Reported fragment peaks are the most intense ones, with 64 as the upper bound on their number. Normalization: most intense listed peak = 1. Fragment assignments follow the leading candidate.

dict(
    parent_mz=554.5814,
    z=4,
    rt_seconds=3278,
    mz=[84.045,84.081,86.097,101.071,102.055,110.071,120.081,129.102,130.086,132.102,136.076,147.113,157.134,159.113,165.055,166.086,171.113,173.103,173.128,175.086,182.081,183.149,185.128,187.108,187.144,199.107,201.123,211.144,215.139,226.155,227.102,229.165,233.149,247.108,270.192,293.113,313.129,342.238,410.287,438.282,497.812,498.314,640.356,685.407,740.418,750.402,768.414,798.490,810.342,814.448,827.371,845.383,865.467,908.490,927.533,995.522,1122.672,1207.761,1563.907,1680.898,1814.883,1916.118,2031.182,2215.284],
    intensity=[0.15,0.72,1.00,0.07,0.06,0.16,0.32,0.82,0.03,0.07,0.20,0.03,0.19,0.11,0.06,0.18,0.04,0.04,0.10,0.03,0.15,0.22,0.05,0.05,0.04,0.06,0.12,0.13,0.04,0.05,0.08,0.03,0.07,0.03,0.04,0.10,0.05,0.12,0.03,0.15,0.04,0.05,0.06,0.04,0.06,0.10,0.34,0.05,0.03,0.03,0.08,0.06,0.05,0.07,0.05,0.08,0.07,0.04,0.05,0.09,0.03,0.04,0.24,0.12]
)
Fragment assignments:
- y1, 147.113
- y14, 1563.907
- y18, 2031.182
- b2, 185.128
- b15²⁺, 814.448
- y1-H2O, 129.102
- y1-NH3, 130.086
- y17-H2O, 1916.118
- a2, 157.134
- imm. E-H2O, 84.045
- imm. K-NH3, 84.081
- imm. L/I, 86.097
- imm. E, 102.055
- imm. F, 120.081
Sequences that fit:
- AIPELKASIKKGEDFVKTLK (confidence 60%)
Measured neutral mass: 2214.296 Da

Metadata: Species listed for the study: Homo sapiens and Human immunodeficiency virus 1. The sample: strain: CD4.221-C*12:02; material: B lymphoblastoid cells; treatment: HIV-1 NL4-3 PolV472A infection; genotype: virus Pol V472A mutant; time: 3 days post infection; extract: HLA class I peptides (W6/32 immunoprecipitation); fraction: even fraction pool. No protease step here; the peptides were measured undigested. MS used: Q Exactive HF.